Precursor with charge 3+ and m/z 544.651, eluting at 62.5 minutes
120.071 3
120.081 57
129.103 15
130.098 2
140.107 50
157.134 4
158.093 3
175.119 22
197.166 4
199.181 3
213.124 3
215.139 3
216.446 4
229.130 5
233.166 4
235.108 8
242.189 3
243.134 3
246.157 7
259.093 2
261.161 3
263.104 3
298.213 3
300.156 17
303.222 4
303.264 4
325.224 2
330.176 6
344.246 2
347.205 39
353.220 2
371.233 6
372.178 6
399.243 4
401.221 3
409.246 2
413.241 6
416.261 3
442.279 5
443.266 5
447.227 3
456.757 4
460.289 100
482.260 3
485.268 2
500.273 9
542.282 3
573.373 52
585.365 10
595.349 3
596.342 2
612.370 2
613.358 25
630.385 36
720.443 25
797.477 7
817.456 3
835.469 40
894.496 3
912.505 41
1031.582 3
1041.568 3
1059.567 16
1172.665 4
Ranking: {"KIEEIK[Propionyl]DFLLTAR": 0.90}
Source protein: Large ribosomal subunit protein eL38 (RPL38, P63173)
Location: 4-16
Organism: Homo sapiens
Precursor neutral mass: 1630.931 Da
Peak assignments: 120.081 immonium F | 158.093 y1-17 | 175.119 y1 | 215.139 internal-LT | 229.130 y2-17 | 233.166 internal-FL-28 | 235.108 internal-DF-28 | 242.189 b2 | 243.134 internal-IE | 246.157 y2 | 259.093 internal-EE | 261.161 internal-FL | 263.104 internal-DF | 298.213 internal-IK[Propionyl] | 300.156 internal-K[Propionyl]D | 330.176 y3-17 | 347.205 y3 | 353.220 b3-18 | 371.233 b3 | 372.178 internal-IEE | 399.243 b6^2 | 413.241 internal-IK[Propionyl]D | 442.279 y4-18 | 443.266 y4-17 | 447.227 internal-K[Propionyl]DF | 456.757 b7^2 | 460.289 y4 | 482.260 b4-18 | 500.273 b4 | 542.282 internal-EIK[Propionyl]D | 573.373 y5 | 585.365 a5 | 595.349 b5-18 | 613.358 b5 | 720.443 y6 | 797.477 b6 | 817.456 y7-18 | 835.469 y7 | 894.496 b7-18 | 912.505 b7 | 1031.582 a8 | 1041.568 b8-18 | 1059.567 b8 | 1172.665 b9

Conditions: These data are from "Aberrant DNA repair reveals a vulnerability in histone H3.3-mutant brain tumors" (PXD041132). Taxon: Homo sapiens. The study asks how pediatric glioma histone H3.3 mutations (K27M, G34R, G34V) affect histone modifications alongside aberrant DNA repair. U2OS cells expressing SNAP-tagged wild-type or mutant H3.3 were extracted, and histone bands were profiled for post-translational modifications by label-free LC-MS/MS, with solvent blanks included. Sample conditions: strain: U2OS; material: cells (histone gel bands from total extract). Digestion of the proteins employed trypsin. The instrument in this experiment was Q Exactive HF; ions were fragmented by HCD.